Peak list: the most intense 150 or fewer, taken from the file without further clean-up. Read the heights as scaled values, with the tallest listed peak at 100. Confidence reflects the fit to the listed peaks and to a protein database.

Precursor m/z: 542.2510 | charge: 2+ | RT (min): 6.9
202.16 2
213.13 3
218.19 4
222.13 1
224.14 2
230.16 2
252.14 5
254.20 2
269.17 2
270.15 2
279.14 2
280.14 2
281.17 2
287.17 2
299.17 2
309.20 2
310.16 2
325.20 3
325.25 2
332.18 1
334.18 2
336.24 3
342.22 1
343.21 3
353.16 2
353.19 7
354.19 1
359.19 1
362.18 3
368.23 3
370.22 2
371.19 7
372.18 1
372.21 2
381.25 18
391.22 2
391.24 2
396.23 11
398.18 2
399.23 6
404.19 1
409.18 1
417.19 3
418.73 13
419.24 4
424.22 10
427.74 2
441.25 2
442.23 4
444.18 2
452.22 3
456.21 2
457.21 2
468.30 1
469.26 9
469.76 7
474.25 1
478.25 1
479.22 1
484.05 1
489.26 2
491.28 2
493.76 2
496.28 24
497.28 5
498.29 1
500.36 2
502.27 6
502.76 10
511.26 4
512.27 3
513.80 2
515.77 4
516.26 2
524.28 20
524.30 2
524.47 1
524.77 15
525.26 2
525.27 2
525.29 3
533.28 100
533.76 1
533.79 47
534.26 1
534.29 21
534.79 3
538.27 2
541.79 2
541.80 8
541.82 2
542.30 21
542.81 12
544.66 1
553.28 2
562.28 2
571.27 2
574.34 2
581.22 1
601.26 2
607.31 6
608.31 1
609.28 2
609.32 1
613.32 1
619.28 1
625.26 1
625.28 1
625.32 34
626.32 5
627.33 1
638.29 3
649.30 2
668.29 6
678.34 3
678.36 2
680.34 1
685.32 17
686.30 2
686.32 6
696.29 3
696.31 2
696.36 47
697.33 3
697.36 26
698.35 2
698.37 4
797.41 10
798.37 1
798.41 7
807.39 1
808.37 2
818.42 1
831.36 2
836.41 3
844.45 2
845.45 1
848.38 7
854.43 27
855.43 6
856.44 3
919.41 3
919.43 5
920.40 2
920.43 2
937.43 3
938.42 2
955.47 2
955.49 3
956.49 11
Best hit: QTGTAEDYAK
Confidence: 99%
Modified residues: none; Calculated mass: 1082.4880 Da; Mass error: -0.5 ppm; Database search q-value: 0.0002; Source protein: NADPH--cytochrome P450 reductase (NCP1, P16603); Protein positions: 68-77; Measured neutral mass: 1082.487 Da; Order taken from the database: A9-K10
Labelled peaks: 218.19 y2; 381.25 y3; 496.28 y4; 625.32 y5; 696.36 y6; 797.41 y7; 854.43 y8; 955.49 y9; 607.31 y5-18; 678.34 y6-18; 836.41 y8-18; 418.73 y8-18(2+); 469.26 y9-18(2+); 213.13 b2-17; 269.17 b3-18; 371.19 b4-17; 442.23 b5-17; 685.32 b7-18; 848.38 b8-18; 919.43 b9-18; 533.28 parent-18(2+); 372.18 b4-17 M+1; 497.28 y4 M+1; 626.32 y5 M+1; 697.33 y6 M+1; 798.37 y7 M+1; 855.43 y8 M+1

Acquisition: The sample derives from Saccharomyces cerevisiae. Sample conditions: strain: BY4741; material: isolated vacuoles; genotype: wild type; time: stationary phase. For digestion, trypsin was used. Low-resolution MS/MS; allow 0.5 m/z on fragment masses.